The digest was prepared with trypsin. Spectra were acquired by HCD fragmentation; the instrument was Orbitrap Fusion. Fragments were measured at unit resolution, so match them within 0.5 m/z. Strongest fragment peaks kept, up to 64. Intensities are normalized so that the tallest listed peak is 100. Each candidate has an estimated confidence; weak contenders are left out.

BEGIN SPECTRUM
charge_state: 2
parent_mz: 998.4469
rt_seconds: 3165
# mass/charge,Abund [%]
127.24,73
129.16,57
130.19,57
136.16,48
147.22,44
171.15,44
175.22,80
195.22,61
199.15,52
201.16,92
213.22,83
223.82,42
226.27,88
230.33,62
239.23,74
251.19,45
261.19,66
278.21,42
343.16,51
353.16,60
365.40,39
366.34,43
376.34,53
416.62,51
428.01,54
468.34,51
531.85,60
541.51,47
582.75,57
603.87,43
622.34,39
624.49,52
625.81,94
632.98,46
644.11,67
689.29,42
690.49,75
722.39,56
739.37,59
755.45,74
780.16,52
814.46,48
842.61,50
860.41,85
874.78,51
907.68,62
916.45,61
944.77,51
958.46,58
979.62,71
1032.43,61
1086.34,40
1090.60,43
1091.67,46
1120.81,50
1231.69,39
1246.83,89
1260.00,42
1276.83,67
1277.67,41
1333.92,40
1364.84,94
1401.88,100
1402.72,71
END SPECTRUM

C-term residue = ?
Lysine, K.

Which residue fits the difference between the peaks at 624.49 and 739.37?
The residue mass of aspartate (D) is 115.03, which matches the gap of 114.88.

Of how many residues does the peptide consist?
The peptide is 17 residues long.

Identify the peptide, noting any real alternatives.
TPDGM[+15.9949]DSWGFFDHLLNK
Match probability: 99%

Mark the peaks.
y1 +K	147.22
y2 +N	261.19
y5 +HLL	624.49
y6 +D	739.37
y9 +GFF	1090.60
y10 +W	1276.83
b2 +TP	199.15
y1-H2O	129.16
b4-H2O	353.16
a2	171.15
y10 isotope	1277.67

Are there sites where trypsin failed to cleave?
Count: 0.

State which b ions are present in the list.
b2.

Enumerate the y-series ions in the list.
y1, y2, y5, y6, y9 and y10.